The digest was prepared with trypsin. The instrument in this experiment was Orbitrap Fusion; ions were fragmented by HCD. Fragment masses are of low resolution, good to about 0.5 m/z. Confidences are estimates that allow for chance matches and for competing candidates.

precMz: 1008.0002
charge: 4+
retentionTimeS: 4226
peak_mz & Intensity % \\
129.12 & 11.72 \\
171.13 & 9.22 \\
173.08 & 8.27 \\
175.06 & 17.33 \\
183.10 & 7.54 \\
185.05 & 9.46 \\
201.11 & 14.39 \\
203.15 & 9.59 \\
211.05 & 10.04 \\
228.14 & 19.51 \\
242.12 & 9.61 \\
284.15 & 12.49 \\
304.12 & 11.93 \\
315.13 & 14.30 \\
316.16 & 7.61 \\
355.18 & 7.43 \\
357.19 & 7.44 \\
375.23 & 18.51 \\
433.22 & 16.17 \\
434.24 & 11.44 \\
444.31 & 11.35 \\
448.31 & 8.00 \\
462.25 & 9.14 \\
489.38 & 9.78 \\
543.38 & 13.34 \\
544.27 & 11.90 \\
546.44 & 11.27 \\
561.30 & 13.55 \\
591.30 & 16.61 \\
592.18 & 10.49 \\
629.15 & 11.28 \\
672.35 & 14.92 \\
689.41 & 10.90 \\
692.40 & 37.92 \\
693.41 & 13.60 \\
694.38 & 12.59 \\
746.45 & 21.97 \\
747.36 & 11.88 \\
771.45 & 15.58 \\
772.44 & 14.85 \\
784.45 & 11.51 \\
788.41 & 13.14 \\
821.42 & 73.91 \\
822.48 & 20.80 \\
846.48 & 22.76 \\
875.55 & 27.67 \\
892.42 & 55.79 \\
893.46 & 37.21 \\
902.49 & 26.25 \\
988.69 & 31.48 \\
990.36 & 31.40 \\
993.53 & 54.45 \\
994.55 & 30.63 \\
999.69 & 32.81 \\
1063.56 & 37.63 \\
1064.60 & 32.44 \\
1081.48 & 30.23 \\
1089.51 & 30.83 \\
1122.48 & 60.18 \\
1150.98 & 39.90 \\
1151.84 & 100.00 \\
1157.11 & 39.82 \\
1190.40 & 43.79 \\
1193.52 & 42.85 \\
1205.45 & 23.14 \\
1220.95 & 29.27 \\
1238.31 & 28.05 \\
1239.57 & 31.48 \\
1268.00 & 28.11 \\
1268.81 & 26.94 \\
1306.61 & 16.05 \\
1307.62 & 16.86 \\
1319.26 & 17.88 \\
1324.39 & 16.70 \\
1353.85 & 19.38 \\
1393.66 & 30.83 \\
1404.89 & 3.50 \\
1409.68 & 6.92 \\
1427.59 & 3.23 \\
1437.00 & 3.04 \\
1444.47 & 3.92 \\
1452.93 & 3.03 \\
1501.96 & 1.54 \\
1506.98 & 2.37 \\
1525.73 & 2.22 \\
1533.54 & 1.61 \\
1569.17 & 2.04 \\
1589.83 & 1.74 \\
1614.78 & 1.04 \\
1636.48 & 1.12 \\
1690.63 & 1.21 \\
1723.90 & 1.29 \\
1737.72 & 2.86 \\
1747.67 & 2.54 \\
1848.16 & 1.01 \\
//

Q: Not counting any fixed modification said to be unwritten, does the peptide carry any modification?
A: None.

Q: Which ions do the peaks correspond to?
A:
| m/z | ion |
|---|---|
| 175.06 | y1 +R |
| 304.12 | y2 +E |
| 375.23 | y3 +A |
| 591.30 | y5 +CI |
| 692.40 | y6 +T |
| 821.42 | y7 +E |
| 892.42 | y8 +A |
| 993.53 | y9 +T |
| 1122.48 | y10 +E |
| 1193.52 | y11 +A |
| 1306.61 | y12 +I |
| 1393.66 | y13 +S |
| 1589.83 | y15 +PV |
| 988.69 | y19++ |
| 1081.48 | y31+++ |
| 1157.11 | y33+++ +QV |
| 1268.00 | y36+++ +SFV |
| 228.14 | b2 +LN |
| 315.13 | b3 +S |
| 462.25 | b4 +F |
| 561.30 | b5 +V |
| 689.41 | b6 +Q |
| 788.41 | b7 +V |
| 1220.95 | b23++ |
| 846.48 | b24+++ +P |
| 1569.17 | b30++ |
| 357.19 | y3-H2O |
| 211.05 | b2-NH3 |
| 444.31 | b4-H2O |
| 672.35 | b6-NH3 |
| 771.45 | b7-NH3 |
| 1409.68 | b27-H2O++ |
| 543.38 | b5-H2O or b10++ |
| 693.41 | y6 M+1 |
| 822.48 | y7 M+1 |
| 893.46 | y8 M+1 |
| 994.55 | y9 M+1 |

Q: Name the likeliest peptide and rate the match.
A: LNSFVQVEAPEQKGTEAKPGQSNPVSIAETAETCIAER (99%)

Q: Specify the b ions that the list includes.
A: b2, b3, b4, b5, b6, b7, b23, b24 and b30.

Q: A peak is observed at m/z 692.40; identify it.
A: m/z 692.40: y6, the last 6 residues (TCIAER), charge 1+.